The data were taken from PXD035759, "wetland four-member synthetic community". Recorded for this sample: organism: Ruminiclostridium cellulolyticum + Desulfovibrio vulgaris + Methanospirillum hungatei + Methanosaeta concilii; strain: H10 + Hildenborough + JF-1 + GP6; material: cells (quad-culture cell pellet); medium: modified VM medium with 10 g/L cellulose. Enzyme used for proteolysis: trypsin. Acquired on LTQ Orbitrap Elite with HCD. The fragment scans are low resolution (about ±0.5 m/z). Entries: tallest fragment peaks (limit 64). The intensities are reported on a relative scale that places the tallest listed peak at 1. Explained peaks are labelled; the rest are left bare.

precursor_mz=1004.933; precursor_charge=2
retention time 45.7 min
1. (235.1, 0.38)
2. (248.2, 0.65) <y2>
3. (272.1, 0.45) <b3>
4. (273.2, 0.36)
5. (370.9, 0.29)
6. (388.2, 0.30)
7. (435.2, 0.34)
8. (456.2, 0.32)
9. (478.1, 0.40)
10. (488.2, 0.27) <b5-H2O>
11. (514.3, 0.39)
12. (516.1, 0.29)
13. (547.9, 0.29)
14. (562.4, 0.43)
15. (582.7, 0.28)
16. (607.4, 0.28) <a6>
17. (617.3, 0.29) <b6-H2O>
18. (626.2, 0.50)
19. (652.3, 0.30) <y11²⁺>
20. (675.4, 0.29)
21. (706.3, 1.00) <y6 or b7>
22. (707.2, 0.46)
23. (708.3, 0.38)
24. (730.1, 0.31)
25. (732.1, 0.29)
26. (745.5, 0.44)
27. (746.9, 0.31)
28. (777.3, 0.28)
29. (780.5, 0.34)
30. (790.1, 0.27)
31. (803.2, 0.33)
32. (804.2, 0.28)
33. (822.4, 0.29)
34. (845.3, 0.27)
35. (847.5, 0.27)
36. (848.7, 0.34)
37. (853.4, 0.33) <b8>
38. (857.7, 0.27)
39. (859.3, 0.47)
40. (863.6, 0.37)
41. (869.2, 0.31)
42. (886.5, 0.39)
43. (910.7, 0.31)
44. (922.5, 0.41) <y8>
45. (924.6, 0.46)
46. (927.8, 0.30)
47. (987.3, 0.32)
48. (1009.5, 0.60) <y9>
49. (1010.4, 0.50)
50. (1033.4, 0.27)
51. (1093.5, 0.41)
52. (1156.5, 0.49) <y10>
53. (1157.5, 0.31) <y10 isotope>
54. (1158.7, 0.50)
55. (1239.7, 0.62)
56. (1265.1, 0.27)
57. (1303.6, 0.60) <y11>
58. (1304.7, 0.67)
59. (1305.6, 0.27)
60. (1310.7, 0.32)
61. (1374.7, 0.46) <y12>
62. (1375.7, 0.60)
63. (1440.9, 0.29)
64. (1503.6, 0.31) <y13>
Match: VGDSFEAFM(ox)STDGTNWTK
Estimated probability: 99%
Modifications: oxidation on M9; Calculated mass: 2007.8520 Da; Matched intensity: 28%; Cleavages seen: 8 of 17; From protein: cellulase (Ccel_2442, B8I606); Taxon: Ruminiclostridium cellulolyticum; Residues the ladder does not order: V1-D3, S4-F5, T11-W16, T17-K18